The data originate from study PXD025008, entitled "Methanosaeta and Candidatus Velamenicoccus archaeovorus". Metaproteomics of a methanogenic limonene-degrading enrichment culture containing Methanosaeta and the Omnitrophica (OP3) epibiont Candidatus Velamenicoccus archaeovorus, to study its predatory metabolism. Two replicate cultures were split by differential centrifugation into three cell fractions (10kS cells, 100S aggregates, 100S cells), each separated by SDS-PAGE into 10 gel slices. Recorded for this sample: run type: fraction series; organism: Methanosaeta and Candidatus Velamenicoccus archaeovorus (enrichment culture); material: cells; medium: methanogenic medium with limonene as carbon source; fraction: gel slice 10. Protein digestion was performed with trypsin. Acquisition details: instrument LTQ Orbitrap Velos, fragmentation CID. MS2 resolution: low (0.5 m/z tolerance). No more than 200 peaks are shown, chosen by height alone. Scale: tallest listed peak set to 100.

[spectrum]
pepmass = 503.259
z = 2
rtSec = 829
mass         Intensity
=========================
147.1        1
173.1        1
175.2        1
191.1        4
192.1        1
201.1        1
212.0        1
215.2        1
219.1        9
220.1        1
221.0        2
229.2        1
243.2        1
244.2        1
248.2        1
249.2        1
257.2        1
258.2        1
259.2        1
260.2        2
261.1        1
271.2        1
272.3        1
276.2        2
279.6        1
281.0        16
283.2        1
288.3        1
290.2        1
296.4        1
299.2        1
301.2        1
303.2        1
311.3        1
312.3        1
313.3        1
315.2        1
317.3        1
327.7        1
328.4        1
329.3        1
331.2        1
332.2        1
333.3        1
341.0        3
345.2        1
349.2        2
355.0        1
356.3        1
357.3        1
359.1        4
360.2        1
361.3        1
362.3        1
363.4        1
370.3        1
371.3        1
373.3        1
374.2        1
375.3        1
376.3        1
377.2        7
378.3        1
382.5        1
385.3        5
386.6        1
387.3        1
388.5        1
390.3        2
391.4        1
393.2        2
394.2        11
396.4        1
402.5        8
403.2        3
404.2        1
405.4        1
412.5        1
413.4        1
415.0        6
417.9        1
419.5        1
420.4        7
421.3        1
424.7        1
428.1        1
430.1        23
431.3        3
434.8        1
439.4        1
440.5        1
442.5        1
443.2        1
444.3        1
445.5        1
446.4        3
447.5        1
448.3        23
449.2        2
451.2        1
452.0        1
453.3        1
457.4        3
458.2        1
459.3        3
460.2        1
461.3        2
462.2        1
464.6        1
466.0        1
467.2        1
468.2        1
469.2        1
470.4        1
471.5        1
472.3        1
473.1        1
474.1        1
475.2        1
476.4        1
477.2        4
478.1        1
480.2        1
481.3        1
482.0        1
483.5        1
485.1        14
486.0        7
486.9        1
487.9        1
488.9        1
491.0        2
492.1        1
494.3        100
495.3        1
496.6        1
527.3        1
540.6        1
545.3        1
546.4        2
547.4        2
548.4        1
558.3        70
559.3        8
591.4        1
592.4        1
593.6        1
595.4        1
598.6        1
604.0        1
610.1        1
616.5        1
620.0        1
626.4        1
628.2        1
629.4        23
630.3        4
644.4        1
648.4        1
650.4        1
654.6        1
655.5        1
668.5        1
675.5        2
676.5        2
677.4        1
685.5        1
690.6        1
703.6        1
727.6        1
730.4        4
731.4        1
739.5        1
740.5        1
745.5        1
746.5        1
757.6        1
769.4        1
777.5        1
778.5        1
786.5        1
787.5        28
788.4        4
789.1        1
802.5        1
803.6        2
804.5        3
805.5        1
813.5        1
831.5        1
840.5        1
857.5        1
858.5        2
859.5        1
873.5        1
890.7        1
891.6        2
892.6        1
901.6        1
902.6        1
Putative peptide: FAGTAPASQR (secure)
Mods: none; Elemental formula: C43H68N14O14; Calculated mass: 1004.5039 Da; Bond coverage: 5 of 9
Identified fragments:
* 558.3 = y5
* 629.4 = y6
* 730.4 = y7
* 787.5 = y8
* 394.2 = y8++
* 858.5 = y9
* 219.1 = b2
* 377.2 = b4
* 448.3 = b5
* 359.1 = b4-H2O
* 191.1 = a2
* 430.1 = b5-H2O or y9++
* 494.3 = parent-H2O++
* 360.2 = b4-H2O isotope
* 378.3 = b4 isotope
* 449.2 = b5 isotope
* 559.3 = y5 isotope
* 630.3 = y6 isotope
* 731.4 = y7 isotope
* 788.4 = y8 isotope
* 859.5 = y9 isotope